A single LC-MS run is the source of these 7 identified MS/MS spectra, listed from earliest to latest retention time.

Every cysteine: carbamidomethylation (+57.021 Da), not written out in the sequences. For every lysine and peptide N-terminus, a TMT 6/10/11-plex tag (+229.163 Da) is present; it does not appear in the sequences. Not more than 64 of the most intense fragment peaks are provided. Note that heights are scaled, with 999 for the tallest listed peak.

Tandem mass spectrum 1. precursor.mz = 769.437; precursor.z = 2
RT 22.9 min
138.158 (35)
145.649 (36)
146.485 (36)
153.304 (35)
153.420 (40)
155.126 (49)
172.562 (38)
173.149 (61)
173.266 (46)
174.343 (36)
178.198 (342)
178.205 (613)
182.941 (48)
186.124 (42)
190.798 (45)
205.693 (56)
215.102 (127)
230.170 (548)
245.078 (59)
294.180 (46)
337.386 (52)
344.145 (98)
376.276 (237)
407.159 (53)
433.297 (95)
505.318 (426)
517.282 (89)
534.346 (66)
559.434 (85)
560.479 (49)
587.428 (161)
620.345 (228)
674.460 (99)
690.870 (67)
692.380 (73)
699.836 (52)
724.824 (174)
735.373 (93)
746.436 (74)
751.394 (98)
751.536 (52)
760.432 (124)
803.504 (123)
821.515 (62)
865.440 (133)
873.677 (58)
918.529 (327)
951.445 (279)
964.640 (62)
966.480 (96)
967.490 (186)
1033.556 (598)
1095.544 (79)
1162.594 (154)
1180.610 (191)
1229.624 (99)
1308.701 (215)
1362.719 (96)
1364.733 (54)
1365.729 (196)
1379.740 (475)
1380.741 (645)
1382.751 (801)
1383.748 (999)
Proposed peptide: KSEDDEK 99%
Modified residues: only the fixed ones
Theoretical neutral mass: 1536.8604 Da
Share of listed intensity explained: 33%
Taxon: Mus musculus
Residues whose order the peaks leave open: none
Annotated peaks:
m/z 376.28: y1
m/z 505.32: y2
m/z 620.35: y3
m/z 735.37: y4
m/z 951.45: y6
m/z 587.43: b1
m/z 674.46: b2
m/z 803.50: b3
m/z 918.53: b4
m/z 1033.56: b5
m/z 517.28: b5++
m/z 1162.59: b6
m/z 559.43: a1
m/z 760.43: precursor-H2O++
m/z 230.17: cleaved tag

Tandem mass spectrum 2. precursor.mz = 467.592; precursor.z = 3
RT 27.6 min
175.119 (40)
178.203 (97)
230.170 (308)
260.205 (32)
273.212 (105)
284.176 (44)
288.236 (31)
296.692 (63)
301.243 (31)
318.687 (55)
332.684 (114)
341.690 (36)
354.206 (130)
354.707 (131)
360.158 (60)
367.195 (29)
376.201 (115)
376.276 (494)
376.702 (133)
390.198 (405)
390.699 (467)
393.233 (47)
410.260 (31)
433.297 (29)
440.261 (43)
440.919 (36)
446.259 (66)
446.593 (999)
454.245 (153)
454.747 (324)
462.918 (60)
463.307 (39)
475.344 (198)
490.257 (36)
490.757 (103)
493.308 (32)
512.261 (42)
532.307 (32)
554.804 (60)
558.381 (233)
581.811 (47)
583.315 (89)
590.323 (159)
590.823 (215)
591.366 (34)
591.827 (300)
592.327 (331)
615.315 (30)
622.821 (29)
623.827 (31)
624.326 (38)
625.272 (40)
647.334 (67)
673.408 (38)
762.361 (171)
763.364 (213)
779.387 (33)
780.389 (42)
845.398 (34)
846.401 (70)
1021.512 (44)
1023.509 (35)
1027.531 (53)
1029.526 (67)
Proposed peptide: YRDDM[+15.9949]VK 99%
Modified residues: oxidation on M5
Theoretical neutral mass: 1399.7535 Da
Share of listed intensity explained: 29%
Taxon: Mus musculus
Residues whose order the peaks leave open: R2-D3
Annotated peaks:
m/z 376.28: y1
m/z 475.34: y2
m/z 393.23: b1
m/z 332.68: b3++
m/z 779.39: b4
m/z 390.20: b4++
m/z 558.38: y3-CH4SO
m/z 673.41: y4-CH4SO
m/z 532.31: b2-NH3
m/z 647.33: b3-NH3
m/z 762.36: b4-NH3
m/z 446.26: precursor-CH4SO+++
m/z 230.17: cleaved tag

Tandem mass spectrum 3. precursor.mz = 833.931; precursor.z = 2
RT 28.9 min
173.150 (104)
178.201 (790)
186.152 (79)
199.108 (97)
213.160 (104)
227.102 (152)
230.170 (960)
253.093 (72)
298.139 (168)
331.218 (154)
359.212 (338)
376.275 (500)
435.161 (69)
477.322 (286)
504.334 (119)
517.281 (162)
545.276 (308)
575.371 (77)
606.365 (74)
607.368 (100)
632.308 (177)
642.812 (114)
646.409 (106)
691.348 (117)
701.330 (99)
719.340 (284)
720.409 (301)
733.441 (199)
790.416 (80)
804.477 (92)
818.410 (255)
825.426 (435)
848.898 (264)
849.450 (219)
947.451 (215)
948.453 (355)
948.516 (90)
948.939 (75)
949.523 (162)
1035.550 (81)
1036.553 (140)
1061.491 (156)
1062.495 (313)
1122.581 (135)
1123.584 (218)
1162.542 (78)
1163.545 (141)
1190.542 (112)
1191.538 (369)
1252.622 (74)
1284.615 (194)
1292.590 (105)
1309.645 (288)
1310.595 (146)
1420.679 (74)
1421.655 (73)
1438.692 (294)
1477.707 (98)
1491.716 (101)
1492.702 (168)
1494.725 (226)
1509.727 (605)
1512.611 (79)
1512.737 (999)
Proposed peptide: EGESSVENETK 99%
Modified residues: only the fixed ones
Theoretical neutral mass: 1665.8463 Da
Share of listed intensity explained: 38%
Taxon: Mus musculus
Residues whose order the peaks leave open: G2-E3
Annotated peaks:
m/z 376.28: y1
m/z 477.32: y2
m/z 606.37: y3
m/z 720.41: y4
m/z 849.45: y5
m/z 948.52: y6
m/z 1035.55: y7
m/z 1122.58: y8
m/z 359.21: b1
m/z 545.28: b3
m/z 632.31: b4
m/z 719.34: b5
m/z 818.41: b6
m/z 947.45: b7
m/z 1061.49: b8
m/z 1190.54: b9
m/z 701.33: b5-H2O
m/z 331.22: a1
m/z 517.28: a3
m/z 691.35: a5
m/z 790.42: a6
m/z 1162.54: a9
m/z 230.17: cleaved tag

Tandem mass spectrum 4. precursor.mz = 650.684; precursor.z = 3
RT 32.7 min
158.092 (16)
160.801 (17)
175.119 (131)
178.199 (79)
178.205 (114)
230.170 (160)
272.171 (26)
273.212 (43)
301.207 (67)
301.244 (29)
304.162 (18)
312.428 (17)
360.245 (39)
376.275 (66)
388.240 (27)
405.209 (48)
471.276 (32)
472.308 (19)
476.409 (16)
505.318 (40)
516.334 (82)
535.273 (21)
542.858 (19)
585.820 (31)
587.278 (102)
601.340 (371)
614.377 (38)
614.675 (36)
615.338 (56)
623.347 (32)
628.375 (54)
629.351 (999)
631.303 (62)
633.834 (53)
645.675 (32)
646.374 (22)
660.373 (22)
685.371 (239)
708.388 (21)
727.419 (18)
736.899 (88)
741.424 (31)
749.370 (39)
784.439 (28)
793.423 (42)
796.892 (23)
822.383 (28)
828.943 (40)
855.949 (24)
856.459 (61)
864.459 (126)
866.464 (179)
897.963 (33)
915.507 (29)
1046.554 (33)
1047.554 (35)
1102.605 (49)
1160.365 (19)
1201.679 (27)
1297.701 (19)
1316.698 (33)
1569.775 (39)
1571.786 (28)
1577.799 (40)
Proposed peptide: ASM[+15.9949]VDVGGKPETER 99%
Modified residues: oxidation on M3
Theoretical neutral mass: 1949.0294 Da
Share of listed intensity explained: 57%
Taxon: Mus musculus
Residues whose order the peaks leave open: G7-K9, P10-E11
Annotated peaks:
m/z 175.12: y1
m/z 304.16: y2
m/z 405.21: y3
m/z 631.30: y5
m/z 1102.61: y8
m/z 1201.68: y9
m/z 601.34: y9++
m/z 1316.70: y10
m/z 708.39: y11++
m/z 301.21: b1
m/z 388.24: b2
m/z 535.27: b3
m/z 749.37: b5
m/z 660.37: b9++
m/z 158.09: y1-NH3
m/z 471.28: b3-CH4SO
m/z 685.37: b5-CH4SO
m/z 784.44: b6-CH4SO
m/z 273.21: a1
m/z 360.25: a2
m/z 629.35: precursor-CH4SO+++
m/z 472.31: GGK internal
m/z 230.17: cleaved tag

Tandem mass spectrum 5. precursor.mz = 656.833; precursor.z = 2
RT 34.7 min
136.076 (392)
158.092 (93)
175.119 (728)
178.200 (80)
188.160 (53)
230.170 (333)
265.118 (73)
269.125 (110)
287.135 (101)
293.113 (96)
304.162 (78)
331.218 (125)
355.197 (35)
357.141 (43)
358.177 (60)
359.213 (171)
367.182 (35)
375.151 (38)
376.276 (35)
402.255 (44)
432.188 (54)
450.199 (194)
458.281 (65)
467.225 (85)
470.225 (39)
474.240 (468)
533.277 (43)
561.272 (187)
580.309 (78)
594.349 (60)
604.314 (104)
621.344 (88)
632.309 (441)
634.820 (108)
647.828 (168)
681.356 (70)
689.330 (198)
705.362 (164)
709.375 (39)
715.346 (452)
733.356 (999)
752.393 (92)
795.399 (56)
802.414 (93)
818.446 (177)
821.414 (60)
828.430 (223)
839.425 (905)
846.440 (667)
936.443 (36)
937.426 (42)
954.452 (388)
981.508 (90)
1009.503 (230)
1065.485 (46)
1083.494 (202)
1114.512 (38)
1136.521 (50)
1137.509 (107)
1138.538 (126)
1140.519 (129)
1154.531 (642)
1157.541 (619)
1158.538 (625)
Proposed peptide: EDSATLYER 99%
Modified residues: only the fixed ones
Theoretical neutral mass: 1311.6510 Da
Share of listed intensity explained: 70%
Taxon: Mus musculus
Residues whose order the peaks leave open: none
Annotated peaks:
m/z 175.12: y1
m/z 304.16: y2
m/z 467.23: y3
m/z 580.31: y4
m/z 681.36: y5
m/z 752.39: y6
m/z 839.43: y7
m/z 954.45: y8
m/z 359.21: b1
m/z 474.24: b2
m/z 561.27: b3
m/z 632.31: b4
m/z 733.36: b5
m/z 846.44: b6
m/z 1009.50: b7
m/z 1138.54: b8
m/z 158.09: y1-NH3
m/z 287.14: y2-NH3
m/z 450.20: y3-NH3
m/z 821.41: y7-H2O
m/z 936.44: y8-H2O
m/z 937.43: y8-NH3
m/z 715.35: b5-H2O
m/z 828.43: b6-H2O
m/z 331.22: a1
m/z 533.28: a3
m/z 604.31: a4
m/z 705.36: a5
m/z 818.45: a6
m/z 981.51: a7
m/z 647.83: precursor-H2O++
m/z 265.12: YE-CO internal
m/z 293.11: YE internal
m/z 375.15: DSAT internal
m/z 136.08: imm Y
m/z 230.17: cleaved tag

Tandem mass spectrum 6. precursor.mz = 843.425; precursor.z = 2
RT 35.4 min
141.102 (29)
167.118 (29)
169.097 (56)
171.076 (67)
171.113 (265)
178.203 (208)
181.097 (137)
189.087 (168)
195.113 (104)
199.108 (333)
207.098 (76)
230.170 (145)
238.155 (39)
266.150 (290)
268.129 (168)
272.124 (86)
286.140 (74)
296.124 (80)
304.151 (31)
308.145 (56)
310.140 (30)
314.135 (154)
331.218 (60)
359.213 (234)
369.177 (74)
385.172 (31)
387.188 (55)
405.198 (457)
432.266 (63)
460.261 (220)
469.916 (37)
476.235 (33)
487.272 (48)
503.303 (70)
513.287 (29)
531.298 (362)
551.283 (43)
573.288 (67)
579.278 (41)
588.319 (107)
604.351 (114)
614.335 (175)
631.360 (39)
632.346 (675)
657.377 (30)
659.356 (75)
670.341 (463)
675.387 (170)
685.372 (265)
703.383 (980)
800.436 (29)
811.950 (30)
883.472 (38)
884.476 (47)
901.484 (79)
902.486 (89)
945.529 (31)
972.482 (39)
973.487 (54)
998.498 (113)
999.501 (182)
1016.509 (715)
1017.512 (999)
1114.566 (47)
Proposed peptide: ETATAPTDPPAPTST 99%
Modified residues: only the fixed ones
Theoretical neutral mass: 1684.8359 Da
Share of listed intensity explained: 78%
Taxon: Mus musculus
Residues whose order the peaks leave open: S14-T15
Annotated peaks:
m/z 207.10: y2
m/z 308.15: y3
m/z 405.20: y4
m/z 476.24: y5
m/z 573.29: y6
m/z 670.34: y7
m/z 359.21: b1
m/z 460.26: b2
m/z 531.30: b3
m/z 632.35: b4
m/z 703.38: b5
m/z 800.44: b6
m/z 901.48: b7
m/z 1016.51: b8
m/z 189.09: y2-H2O
m/z 387.19: y4-H2O
m/z 513.29: b3-H2O
m/z 614.34: b4-H2O
m/z 685.37: b5-H2O
m/z 883.47: b7-H2O
m/z 998.50: b8-H2O
m/z 331.22: a1
m/z 432.27: a2
m/z 503.30: a3
m/z 604.35: a4
m/z 675.39: a5
m/z 141.10: AP-CO internal
m/z 167.12: PP-CO internal
m/z 169.10: AP internal
m/z 171.11: PT-CO internal
m/z 181.10: PT-H2O internal
m/z 195.11: PP internal
m/z 199.11: PT internal
m/z 266.15: PPA internal
m/z 268.13: PTS-H2O internal
m/z 286.14: PTS internal
m/z 296.12: PTD-H2O internal
m/z 310.14: DPP internal
m/z 314.14: PTD internal
m/z 385.17: APTD internal
m/z 551.28: PPAPTS internal
m/z 579.28: PTDPPA internal
m/z 230.17: cleaved tag
m/z 902.49: b7 iso1

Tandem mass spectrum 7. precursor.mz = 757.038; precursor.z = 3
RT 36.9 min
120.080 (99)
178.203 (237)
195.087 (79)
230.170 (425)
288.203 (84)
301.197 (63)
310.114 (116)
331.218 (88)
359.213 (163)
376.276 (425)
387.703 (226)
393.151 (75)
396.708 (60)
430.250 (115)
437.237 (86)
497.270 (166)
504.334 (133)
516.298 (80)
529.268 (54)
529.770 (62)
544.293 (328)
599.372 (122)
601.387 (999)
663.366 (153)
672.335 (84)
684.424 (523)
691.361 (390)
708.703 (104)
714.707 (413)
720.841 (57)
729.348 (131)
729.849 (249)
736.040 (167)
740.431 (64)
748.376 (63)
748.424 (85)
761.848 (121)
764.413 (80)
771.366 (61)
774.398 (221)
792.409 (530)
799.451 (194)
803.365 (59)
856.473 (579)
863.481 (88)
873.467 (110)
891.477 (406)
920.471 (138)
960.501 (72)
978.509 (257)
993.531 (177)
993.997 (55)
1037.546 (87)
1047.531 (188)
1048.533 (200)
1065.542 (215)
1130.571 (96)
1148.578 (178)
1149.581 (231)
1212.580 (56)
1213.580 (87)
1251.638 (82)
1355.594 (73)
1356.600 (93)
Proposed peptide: EANFTVSSM[+15.9949]HGDM[+15.9949]PQK 99%
Modified residues: oxidation on M9 and oxidation on M13
Theoretical neutral mass: 2268.0920 Da
Share of listed intensity explained: 74%
Residues whose order the peaks leave open: G11-D12
Annotated peaks:
m/z 376.28: y1
m/z 504.33: y2
m/z 601.39: y3
m/z 301.20: y3++
m/z 748.42: y4
m/z 920.47: y6
m/z 529.27: y7++
m/z 359.21: b1
m/z 430.25: b2
m/z 544.29: b3
m/z 691.36: b4
m/z 792.41: b5
m/z 891.48: b6
m/z 978.51: b7
m/z 1065.54: b8
m/z 1212.58: b9
m/z 684.42: y4-CH4SO
m/z 799.45: y5-CH4SO
m/z 856.47: y6-CH4SO
m/z 993.53: y7-CH4SO
m/z 497.27: y7-CH4SO++
m/z 774.40: b5-H2O
m/z 873.47: b6-H2O
m/z 960.50: b7-H2O
m/z 1047.53: b8-H2O
m/z 1148.58: b9-CH4SO
m/z 331.22: a1
m/z 516.30: a3
m/z 663.37: a4
m/z 764.41: a5
m/z 863.48: a6
m/z 1037.55: a8
m/z 195.09: HG internal
m/z 310.11: HGD internal
m/z 120.08: imm F
m/z 230.17: cleaved tag
m/z 529.77: y7++ iso1
m/z 1048.53: b8-H2O iso1
m/z 1149.58: b9-CH4SO iso1

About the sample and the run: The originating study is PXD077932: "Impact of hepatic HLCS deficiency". The origin of the sample is Mus musculus. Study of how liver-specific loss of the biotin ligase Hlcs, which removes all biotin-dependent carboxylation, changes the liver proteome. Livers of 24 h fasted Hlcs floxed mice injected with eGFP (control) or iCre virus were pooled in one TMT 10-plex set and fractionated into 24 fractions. Digestion enzyme: trypsin. Instrument = Orbitrap Fusion Lumos; fragmentation = HCD.